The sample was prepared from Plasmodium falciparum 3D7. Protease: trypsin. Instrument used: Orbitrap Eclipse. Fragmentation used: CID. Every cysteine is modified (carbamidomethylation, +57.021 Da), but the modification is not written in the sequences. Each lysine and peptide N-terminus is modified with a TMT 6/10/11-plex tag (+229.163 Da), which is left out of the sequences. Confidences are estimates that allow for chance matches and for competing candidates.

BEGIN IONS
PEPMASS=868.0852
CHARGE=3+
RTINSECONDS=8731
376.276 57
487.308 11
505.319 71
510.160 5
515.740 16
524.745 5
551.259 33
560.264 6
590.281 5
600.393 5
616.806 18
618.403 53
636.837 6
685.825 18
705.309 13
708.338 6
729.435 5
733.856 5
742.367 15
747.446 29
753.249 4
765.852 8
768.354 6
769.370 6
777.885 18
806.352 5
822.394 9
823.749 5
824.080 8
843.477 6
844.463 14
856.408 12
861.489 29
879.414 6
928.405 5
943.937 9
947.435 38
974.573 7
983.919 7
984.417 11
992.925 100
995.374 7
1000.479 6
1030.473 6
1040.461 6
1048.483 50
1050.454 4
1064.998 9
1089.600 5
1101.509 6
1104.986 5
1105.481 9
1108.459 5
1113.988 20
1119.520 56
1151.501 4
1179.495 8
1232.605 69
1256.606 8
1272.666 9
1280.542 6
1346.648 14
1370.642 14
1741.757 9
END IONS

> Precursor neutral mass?
Subtract 1.00728 from the m/z and multiply the result by 3: 2601.234 Da.

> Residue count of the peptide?
The peptide has 18 residues.

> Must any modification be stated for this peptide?
Yes (phosphorylation on S11).

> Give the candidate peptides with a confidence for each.
- NMDDELTAINS[+79.9663]DLNELEK (very high, 99%)

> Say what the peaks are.
376.276 (y1); 487.308 (y2-H2O); 505.319 (y2); 510.160 (int. INS[+79.9663]D); 590.281 (b3); 600.393 (y3-H2O); 618.403 (y3); 636.837 (y9-H3PO4^2); 685.825 (y9^2); 705.309 (b4); 729.435 (y4-H2O); 733.856 (y10-NH3^2); 742.367 (y10^2); 747.446 (y4); 769.370 (y11-NH3^2); 777.885 (y11^2); 843.477 (y5-H2O); 844.463 (y5-NH3); 861.489 (y5); 947.435 (b6); 974.573 (y6); 1030.473 (b7-H2O); 1048.483 (b7); 1089.600 (y7); 1101.509 (b8-H2O); 1119.520 (b8); 1232.605 (b9); 1256.606 (y8); 1272.666 (y9-H3PO4); 1346.648 (b10); 1370.642 (y9); 1741.757 (b13)

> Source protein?
Uncharacterized protein (PF3D7_1023000, Q8IJH5), residues 173 to 190.